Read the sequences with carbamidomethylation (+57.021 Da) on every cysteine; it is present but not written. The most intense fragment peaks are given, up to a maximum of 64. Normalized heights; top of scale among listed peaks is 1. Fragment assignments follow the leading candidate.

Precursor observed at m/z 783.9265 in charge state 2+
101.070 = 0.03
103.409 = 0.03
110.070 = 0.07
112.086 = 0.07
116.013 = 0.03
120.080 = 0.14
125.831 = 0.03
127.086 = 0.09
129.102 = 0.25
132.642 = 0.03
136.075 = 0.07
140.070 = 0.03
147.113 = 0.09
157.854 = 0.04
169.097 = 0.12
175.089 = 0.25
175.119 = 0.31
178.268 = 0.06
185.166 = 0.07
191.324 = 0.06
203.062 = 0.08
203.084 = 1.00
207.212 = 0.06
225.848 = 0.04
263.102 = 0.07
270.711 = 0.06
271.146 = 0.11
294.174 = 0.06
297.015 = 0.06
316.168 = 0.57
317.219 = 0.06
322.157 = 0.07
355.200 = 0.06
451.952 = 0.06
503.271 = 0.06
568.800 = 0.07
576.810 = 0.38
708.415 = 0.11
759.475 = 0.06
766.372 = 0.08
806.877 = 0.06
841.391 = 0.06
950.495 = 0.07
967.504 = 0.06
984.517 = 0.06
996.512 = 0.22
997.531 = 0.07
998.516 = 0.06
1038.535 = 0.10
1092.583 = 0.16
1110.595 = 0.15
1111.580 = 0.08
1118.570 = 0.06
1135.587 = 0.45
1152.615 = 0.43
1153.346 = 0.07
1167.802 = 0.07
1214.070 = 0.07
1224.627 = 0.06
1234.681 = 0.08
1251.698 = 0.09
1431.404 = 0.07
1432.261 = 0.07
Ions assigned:
175.119 → y1 +R
708.415 → y5
984.517 → y7 +FE
1152.615 → y9 +PA
576.810 → y9++
203.084 → b2 +AM
316.168 → b3 +I
967.504 → y7-NH3
1038.535 → y8-NH3
1135.587 → y9-NH3
175.089 → a2
169.097 → internal PA
112.086 → imm(R-NH3)
120.080 → imm(F)
136.075 → imm(Y)
Peptide: AMIVPAFETLRYR [near certain]
Theoretical neutral mass: 1565.8388 Da; Precursor mass error: -0.2 ppm; Share of listed intensity explained: 54%

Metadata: Sample details: run type: standard. The fragments were produced by HCD. Material: synthetic peptides.